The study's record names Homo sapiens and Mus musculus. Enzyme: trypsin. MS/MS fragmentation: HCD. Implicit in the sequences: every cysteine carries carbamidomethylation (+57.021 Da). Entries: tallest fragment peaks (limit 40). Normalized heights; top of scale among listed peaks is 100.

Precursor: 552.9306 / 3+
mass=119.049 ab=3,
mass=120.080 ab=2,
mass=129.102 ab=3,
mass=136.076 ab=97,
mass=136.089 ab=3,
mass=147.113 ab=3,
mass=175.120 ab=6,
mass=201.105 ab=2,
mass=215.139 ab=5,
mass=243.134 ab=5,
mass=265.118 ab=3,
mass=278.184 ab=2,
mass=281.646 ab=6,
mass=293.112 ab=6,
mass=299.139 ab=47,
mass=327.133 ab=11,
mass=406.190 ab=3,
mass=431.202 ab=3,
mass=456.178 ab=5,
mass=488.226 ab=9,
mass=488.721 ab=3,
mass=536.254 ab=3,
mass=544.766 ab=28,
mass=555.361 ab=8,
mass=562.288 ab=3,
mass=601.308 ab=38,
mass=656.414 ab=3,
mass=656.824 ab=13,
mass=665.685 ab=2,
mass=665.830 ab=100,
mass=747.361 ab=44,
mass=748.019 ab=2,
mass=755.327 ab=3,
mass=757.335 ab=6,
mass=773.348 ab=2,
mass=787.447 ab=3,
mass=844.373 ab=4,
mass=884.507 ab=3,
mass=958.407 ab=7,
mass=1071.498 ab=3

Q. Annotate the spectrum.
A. imm Y 136.076, y1 175.120, int(EI-CO) 215.139, int(EI) 243.134, int(YE-CO) 265.118, y4^2 281.646, int(YE) 293.112, a2 299.139, b2 327.133, y3 406.190, y7^2 431.202, b3 456.178, y8^2 488.226, y9-NH3^2 536.254, y9^2 544.766, y4 562.288, y10^2 601.308, y11-H2O^2 656.824, y11^2 665.830, y12^2 747.361, y6-NH3 757.335, y7-NH3 844.373, y8-NH3 958.407, y9-NH3 1071.498

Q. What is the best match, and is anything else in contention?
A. YYEILNSPDRACR
Estimated confidence: secure, 99%

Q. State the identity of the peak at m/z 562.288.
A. Assignment for m/z 562.288: y4, i.e. the last 4 residues (RACR), charge 1+.

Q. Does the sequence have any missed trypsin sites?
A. Count: 1. Location: after R10.

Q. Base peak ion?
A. The identity of the m/z 665.830 peak is y11^2: the last 11 residues (EILNSPDRACR), charge 2+.